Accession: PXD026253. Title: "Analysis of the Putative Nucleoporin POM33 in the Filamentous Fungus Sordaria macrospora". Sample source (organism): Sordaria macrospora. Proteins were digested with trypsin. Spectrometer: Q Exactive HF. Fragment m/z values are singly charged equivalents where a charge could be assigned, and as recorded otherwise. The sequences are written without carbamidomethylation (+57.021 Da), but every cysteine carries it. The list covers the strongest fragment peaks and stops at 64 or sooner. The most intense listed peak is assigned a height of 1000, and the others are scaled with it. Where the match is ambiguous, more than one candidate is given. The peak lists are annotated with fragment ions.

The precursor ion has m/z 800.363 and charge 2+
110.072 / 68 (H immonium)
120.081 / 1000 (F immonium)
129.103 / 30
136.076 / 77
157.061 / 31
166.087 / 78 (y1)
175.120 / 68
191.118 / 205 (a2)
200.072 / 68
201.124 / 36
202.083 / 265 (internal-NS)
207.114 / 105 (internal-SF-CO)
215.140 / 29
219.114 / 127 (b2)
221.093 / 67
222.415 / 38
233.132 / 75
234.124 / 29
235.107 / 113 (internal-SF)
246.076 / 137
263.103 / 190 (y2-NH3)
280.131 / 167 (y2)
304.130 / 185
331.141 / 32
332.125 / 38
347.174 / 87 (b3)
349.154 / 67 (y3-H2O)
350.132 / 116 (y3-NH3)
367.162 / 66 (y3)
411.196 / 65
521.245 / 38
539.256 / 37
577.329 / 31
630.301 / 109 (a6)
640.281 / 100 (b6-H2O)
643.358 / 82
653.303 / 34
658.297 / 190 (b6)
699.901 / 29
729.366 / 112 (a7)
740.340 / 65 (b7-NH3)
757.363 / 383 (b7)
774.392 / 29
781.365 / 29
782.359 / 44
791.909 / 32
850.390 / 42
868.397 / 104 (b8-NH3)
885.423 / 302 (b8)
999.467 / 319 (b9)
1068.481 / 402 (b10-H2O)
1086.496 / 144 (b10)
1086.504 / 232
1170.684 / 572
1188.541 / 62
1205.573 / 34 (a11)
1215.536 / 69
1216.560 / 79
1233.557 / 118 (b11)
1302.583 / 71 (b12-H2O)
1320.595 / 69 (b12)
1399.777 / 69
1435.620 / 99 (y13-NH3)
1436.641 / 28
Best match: FAQSSHVQNSFSNF
Conf.: confident, 99%
Chemical formula: C71H98N20O23 | Monoisotopic mass: 1598.7114 Da | Bonds covered: 10 of 13 | Organism: Sordaria macrospora | Observed mass: 1598.711 Da | Specificity: one end was not made by the enzyme | Residues whose order the peaks leave open: F1-A2, S4-H6